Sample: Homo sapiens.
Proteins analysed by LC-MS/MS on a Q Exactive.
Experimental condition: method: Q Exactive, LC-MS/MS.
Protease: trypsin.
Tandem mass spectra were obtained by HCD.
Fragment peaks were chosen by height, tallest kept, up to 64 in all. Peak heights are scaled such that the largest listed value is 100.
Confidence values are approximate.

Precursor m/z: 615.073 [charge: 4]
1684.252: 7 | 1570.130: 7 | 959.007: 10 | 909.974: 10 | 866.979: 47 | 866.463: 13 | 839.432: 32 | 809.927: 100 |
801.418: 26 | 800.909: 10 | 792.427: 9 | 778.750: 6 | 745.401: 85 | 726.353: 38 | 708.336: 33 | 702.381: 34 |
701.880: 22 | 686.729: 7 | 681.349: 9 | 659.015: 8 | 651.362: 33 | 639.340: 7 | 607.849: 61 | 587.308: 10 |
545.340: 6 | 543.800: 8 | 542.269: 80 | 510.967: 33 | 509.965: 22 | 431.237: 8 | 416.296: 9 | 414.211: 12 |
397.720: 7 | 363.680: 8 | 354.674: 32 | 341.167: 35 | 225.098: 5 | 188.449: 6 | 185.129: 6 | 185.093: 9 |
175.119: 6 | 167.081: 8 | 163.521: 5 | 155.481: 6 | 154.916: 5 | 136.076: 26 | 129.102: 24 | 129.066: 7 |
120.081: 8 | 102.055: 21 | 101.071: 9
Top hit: RQEQPSIESTSPISRTDEIRK (confidence 99%)
Modifications: none | Formula: C101H173N33O38 | Theoretical neutral mass: 2456.2619 Da | Explained intensity: 70% | Cleavages seen: 11 of 20 | Species: Homo sapiens
Identified fragments: y3 at 416.296, y4 at 545.340, y10^2+ at 607.849, y11^2+ at 651.362, y12^2+ at 701.880, y13^2+ at 745.401, y14^2+ at 809.927, y15^2+ at 866.463, y16^2+ at 909.974, y17^3+ at 639.340, b3 at 414.211, b4 at 542.269, b6 at 726.353, b6^2+ at 363.680, b7 at 839.432, y1-18 at 129.102, y14-18^2+ at 800.909, y14-17^2+ at 801.418, b6-18 at 708.336, b6-18^2+ at 354.674, int(PS-18) at 167.081, int(PS) at 185.093, immonium Q at 101.071, immonium E at 102.055, y12^2+ isotope at 702.381